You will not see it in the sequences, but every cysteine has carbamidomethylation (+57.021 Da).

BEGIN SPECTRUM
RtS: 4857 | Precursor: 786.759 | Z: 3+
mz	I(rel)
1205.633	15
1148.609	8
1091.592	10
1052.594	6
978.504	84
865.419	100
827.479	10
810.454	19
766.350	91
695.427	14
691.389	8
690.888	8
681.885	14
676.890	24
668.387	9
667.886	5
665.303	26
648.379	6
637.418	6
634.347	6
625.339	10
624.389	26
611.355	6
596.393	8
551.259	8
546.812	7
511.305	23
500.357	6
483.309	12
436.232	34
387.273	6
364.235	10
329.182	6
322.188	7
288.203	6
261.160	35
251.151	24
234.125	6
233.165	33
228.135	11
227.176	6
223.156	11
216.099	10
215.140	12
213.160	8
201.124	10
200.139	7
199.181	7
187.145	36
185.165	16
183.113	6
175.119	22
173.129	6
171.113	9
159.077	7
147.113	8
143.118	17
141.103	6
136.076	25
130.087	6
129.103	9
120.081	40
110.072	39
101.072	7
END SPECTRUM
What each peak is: immonium H (110.072); immonium F (120.081); int(GI-CO) (143.118); int(TG) (159.077); int(GI) (171.113); int(VT-CO) (173.129); y(1) (175.119); int(VT-H2O) (183.113); int(IV-CO) (185.165); int(LL-CO) (199.181); int(VT) (201.124); int(IV) (213.160); int(TN) (216.099); int(LH-CO) (223.156); int(LL) (227.176); int(GGI) (228.135); a(2) (233.165); int(LH) (251.151); b(2) (261.160); y(2) (322.188); int(TGGI) (329.182); int(LLH) (364.235); y(3) (436.232); a(4) (483.309); b(4) (511.305); y(4) (551.259); a(5) (596.393); b(5) (624.389); b(11)-H2O++ (625.339); b(11)++ (634.347); y(5) (665.303); b(12)-H2O++ (681.885); b(12)++ (690.888); b(12)++ isotope (691.389); b(6) (695.427); y(6) (766.350); b(7) (810.454); y(7) (865.419); y(8) (978.504); b(8) (1052.594); y(9) (1091.592); y(10) (1148.609); y(11) (1205.633)
Proposed peptide: FLLHLADK[+114.0429]TGGIIVTNDNFR, probability 0.99
PTMs: a diglycine remnant of ubiquitin on K8; Monoisotopic mass: 2357.2492 Da; Bond coverage: 17 of 19; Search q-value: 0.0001; Source protein: NEDD4-binding protein 1 (N4BP1, O75113)

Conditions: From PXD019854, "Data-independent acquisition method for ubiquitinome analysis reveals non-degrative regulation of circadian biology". Sample source (organism): Homo sapiens. Sample details: strain: U2OS; material: cells; treatment: MG132 (proteasome inhibitor); dose: 10 µM; time: 4 h; medium: DMEM with 10% fetal bovine serum; extract: diGly (K-ε-GG) antibody enrichment; fraction: pool P2. Cleavage enzyme: trypsin. Acquisition: HCD on Q Exactive.